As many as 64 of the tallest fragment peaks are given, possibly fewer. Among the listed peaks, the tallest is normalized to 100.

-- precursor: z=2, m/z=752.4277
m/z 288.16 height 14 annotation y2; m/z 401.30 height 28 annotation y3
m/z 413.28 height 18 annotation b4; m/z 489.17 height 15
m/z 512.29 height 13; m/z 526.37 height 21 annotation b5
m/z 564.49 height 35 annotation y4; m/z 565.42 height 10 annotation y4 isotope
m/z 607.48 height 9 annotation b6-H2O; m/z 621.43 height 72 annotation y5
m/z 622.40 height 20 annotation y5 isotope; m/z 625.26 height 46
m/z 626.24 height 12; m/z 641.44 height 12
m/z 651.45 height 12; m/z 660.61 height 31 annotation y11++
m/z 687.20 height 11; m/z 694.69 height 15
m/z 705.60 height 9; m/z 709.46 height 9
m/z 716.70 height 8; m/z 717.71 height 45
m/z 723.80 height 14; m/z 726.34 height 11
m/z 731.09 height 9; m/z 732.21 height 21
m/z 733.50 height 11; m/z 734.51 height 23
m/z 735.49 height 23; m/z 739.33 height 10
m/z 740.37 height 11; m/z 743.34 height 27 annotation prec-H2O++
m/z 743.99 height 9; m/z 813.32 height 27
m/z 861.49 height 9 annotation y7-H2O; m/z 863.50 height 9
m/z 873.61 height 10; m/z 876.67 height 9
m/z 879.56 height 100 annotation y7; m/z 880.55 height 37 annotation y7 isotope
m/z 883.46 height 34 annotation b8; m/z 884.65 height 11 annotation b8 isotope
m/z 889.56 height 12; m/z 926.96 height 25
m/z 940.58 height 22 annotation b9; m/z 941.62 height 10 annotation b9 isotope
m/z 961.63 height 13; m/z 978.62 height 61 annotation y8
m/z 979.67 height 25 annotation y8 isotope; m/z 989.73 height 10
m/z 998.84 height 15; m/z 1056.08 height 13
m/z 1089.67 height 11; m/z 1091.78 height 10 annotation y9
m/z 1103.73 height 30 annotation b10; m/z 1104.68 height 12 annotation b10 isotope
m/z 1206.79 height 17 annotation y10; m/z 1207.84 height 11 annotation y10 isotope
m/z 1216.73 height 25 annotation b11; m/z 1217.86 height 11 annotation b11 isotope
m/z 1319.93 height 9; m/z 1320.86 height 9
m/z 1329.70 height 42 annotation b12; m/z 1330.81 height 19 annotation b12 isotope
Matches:
  AILDLVEEGYLIR: secure, 99%
Mods: none | Molecular formula: C69H114N16O21 | Theoretical neutral mass: 1502.8344 Da | Error: +4.3 ppm | Intensity explained: 60% | Protein's organism: Bacillus subtilis | Measured neutral mass: 1502.841 Da | Order not shown by the fragments: A1-I2

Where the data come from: Sample source (organism): Bacillus subtilis subsp. subtilis str. 168. The sample: strain: 168 trp+; material: cells (intracellular proteins); extract: Lys-C digest; method: LTQ Orbitrap Elite, CID. Fragmentation: CID. Expect fragment mass errors of up to 0.5 m/z.